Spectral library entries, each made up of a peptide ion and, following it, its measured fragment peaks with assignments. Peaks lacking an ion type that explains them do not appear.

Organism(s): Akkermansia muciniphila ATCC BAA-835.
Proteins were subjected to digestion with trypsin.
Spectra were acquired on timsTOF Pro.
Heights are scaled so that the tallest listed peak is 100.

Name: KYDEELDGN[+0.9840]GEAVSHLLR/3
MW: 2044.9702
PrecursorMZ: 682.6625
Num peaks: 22
288.204 1 y2
401.284 2 y3
407.194 2 b3
536.232 1 b4
538.345 4 y4
577.300 2 y11++
625.373 11 y5
626.250 1 b11++
661.768 1 b12++
665.269 2 b5
724.445 9 y6
778.360 1 b6
795.478 4 y7
811.895 1 y15-NH3++
893.389 1 b7
981.543 2 y9
1122.459 3 b10
1639.784 1 y15
1754.806 5 y16
1871.856 2 b17
1917.864 2 y17
2045.971 100 prec
Assignment confidence: 0.95

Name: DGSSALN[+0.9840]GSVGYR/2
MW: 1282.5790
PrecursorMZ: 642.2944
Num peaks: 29
232.094 3 a3
242.076 5 b3-H2O
260.090 4 b3
329.107 7 b4-H2O
347.118 3 b4
390.163 4 a5
395.203 15 y3
400.145 20 b5-H2O
418.155 7 b5
424.719 3 y8-H2O++
494.266 6 y4
513.231 8 b6-H2O
531.237 14 b6
547.266 3 y11-H2O++
556.266 2 y11++
581.301 18 y5
628.254 3 b7-H2O
638.324 47 y6
646.261 5 b7
703.287 4 b8
753.348 100 y7
772.310 7 b9-H2O
790.318 2 b9
848.415 3 y8-H2O
866.438 4 y8
871.370 4 b10-H2O
937.468 22 y9
1024.502 14 y10
1283.577 30 prec
Assignment confidence: 0.99

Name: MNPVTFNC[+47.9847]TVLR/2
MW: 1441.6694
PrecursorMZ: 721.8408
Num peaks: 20
229.065 10 b2-NH3
246.091 14 b2
288.204 59 y2
343.143 11 b3
387.270 80 y3
425.187 7 b4-NH3
442.210 43 b4
488.318 50 y4
543.254 12 b5
639.314 16 y5
672.308 13 b6-H2O
713.327 33 prec-NH3++
736.334 7 y6-NH3
753.350 25 y6
804.366 14 b7
900.422 32 y7
983.463 15 y8-H2O
1001.468 54 y8
1180.562 17 y10-NH3
1197.583 100 y10
Assignment confidence: 0.90